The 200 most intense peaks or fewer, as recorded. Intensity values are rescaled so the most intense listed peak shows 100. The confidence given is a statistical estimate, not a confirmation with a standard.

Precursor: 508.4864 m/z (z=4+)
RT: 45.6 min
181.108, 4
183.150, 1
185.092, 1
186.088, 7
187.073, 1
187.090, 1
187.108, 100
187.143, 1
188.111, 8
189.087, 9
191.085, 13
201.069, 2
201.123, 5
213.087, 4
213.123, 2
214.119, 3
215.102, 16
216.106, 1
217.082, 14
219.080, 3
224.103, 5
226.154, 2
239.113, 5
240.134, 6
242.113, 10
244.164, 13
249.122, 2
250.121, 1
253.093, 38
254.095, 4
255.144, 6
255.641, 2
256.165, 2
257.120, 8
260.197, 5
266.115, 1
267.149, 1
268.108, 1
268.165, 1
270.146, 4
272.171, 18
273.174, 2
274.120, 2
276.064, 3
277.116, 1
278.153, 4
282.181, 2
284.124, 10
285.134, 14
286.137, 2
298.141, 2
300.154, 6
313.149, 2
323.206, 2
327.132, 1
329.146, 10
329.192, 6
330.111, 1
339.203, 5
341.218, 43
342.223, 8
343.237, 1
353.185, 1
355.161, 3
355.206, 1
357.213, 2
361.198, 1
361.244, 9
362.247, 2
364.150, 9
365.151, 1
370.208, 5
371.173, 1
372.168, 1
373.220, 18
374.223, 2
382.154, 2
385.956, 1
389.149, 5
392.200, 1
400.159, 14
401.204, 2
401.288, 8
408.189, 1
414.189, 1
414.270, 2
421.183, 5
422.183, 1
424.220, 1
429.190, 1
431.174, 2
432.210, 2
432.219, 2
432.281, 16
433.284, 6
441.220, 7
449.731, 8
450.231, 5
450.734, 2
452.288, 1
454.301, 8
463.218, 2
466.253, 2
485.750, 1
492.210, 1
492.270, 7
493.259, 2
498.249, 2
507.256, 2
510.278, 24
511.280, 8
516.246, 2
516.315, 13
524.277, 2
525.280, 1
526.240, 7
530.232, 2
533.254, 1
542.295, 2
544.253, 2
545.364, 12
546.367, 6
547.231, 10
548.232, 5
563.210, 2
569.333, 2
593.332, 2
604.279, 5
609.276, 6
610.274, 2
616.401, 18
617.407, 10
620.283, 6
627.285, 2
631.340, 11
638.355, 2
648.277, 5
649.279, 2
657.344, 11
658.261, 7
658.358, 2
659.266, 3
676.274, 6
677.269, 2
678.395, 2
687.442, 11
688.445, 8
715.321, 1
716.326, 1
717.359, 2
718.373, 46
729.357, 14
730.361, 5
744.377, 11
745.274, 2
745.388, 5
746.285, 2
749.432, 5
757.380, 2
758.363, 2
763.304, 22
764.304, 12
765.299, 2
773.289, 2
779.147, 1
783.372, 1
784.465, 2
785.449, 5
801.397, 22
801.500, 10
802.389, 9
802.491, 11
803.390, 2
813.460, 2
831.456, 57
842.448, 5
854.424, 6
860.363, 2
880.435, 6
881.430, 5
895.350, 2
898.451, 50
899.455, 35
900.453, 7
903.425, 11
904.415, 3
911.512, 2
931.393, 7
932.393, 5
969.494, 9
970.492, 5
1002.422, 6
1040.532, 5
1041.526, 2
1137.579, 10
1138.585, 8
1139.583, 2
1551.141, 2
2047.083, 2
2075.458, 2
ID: MSEFFHDPAAPGSFHTPR - 99%
Calculated mass: 2029.9105 Da
Error: +3.0 ppm
Intensity explained: 31%
Bond coverage: 11 of 17
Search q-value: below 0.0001
Protein match: BILBO1 N-terminal domain-containing protein (LMXM_28_1250, E9AZU4)
Taxon: Leishmania mexicana
Neutral mass: 2029.916 Da
Order taken from the database: M1-S2, E3-D7, P17-R18
Explained peaks: {"272.171": "y2", "373.220": "y3", "510.278": "y4", "255.641": "y4++", "657.344": "y5", "744.377": "y6", "801.397": "y7", "401.204": "y7++", "898.451": "y8", "449.731": "y8++", "300.154": "y8+++", "969.494": "y9", "1040.532": "y10", "1137.579": "y11", "219.080": "b2", "255.144": "y2-NH3", "355.206": "y3-H2O", "492.270": "y4-H2O", "392.200": "y7-H2O++", "880.435": "y8-H2O", "441.220": "y8-NH3++", "201.069": "b2-H2O", "330.111": "b3-H2O", "191.085": "a2", "224.103": "internal-PGS-H2O", "240.134": "internal-PAA", "242.113": "internal-PGS", "284.124": "internal-DPA", "313.149": "internal-APGS", "355.161": "internal-DPAA", "364.150": "internal-SEF", "372.168": "internal-SFH", "400.159": "internal-FHD", "421.183": "internal-HDPA", "429.190": "internal-GSFH", "526.240": "internal-PGSFH", "547.231": "internal-FFHD", "627.285": "internal-PGSFHT", "273.174": "y2 isotope", "365.151": "internal-SEF isotope", "374.223": "y3 isotope", "422.183": "internal-HDPA isotope", "450.231": "y8++ isotope", "450.734": "y8++ 2nd isotope", "511.280": "y4 isotope", "548.232": "internal-FFHD isotope", "899.455": "y8 isotope", "900.453": "y8 2nd isotope", "970.492": "y9 isotope", "1041.526": "y10 isotope", "1138.585": "y11 isotope", "1139.583": "y11 2nd isotope"}
Looks chimeric with: SVLSDDIIR (2+, m/z 509.28): b2 187.108, y3 401.288, y4 516.315, y5 631.340, y6 718.373, b7 730.361, y7 831.456

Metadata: Organism(s): Leishmania mexicana MHOM/GT/2001/U1103. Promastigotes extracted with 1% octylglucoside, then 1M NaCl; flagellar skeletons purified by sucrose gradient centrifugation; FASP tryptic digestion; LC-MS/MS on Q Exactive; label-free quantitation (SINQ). Sample details: strain: MHOM/GT/2001/U1103 Cas9 T7; material: flagellar skeletons (axonemes) of promastigotes; genotype: parental (Cas9 T7); extract: detergent- and salt-insoluble flagellar skeleton fraction. The proteins had been digested by trypsin. Fragmentation: HCD; instrument: Q Exactive.